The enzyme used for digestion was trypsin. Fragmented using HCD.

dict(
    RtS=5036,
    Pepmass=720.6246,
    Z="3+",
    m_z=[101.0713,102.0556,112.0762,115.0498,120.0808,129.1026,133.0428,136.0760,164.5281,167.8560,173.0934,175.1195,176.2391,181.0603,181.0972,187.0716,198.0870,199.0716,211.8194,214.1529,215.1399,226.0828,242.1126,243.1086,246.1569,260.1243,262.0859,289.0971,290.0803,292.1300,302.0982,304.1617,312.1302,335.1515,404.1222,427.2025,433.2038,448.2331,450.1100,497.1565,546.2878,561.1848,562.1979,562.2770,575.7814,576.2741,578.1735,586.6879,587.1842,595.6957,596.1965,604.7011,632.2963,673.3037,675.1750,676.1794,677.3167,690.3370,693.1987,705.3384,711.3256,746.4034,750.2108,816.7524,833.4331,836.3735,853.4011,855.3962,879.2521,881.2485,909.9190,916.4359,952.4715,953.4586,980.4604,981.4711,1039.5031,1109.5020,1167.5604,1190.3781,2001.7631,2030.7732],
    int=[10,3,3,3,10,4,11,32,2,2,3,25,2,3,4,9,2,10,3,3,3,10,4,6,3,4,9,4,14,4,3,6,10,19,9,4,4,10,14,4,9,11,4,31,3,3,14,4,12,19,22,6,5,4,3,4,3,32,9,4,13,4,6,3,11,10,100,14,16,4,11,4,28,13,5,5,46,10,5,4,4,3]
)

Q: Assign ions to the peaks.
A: 175.1195 (y1), 335.1515 (y2), 448.2331 (y3), 562.2770 (y4), 690.3370 (y5), 853.4011 (y6), 427.2025 (y6++), 952.4715 (y7), 1039.5031 (y8), 1167.5604 (y9), 290.0803 (b2), 450.1100 (b3), 578.1735 (b4), 693.1987 (b5), 750.2108 (b6), 879.2521 (b7), 673.3037 (y5-NH3), 836.3735 (y6-NH3), 632.2963 (y10-H2O++), 676.1794 (b5-NH3), 1190.3781 (b10-H2O), 133.0428 (a1), 262.0859 (a2), 187.0716 (int(GE)), 243.1086 (int(NQ)), 289.0971 (int(C[Carbamidomethyl]Q)), 292.1300 (int(YQ)), 302.0982 (int(DGE)), 404.1222 (int(C[Carbamidomethyl]QD)), 101.0713 (immonium Q), 102.0556 (immonium E), 136.0760 (immonium Y)

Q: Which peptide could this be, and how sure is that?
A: C[Carbamidomethyl]EC[Carbamidomethyl]QDGENQSVYQNLC[Carbamidomethyl]R - 99%

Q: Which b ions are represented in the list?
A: b2, b3, b4, b5, b6 and b7.

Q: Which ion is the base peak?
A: Peak at m/z 853.4011, assigned y6: the last 6 residues (YQNLCR), charge 1+.